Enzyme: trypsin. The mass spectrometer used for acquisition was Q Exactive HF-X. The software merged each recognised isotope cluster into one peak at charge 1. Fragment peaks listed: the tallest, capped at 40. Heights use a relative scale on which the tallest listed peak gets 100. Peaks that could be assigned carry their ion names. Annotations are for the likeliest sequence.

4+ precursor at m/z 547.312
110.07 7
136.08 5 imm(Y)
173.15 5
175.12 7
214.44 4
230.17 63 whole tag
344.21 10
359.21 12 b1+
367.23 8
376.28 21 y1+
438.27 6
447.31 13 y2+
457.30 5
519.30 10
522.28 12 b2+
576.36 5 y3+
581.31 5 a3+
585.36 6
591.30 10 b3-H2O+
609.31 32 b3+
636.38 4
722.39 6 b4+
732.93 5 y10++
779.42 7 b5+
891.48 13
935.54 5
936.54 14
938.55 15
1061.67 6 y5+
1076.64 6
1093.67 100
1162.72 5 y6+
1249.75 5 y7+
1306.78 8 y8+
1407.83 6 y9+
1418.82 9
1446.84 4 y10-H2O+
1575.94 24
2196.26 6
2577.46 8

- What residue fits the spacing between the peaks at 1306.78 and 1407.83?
  Gap: 101.05 | Match: threonine (T) | Residue mass: 101.05

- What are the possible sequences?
  [+229.1629]-EYSIGTGSTK[+229.1629]QEAK[+229.1629]
Assignment confidence: 99%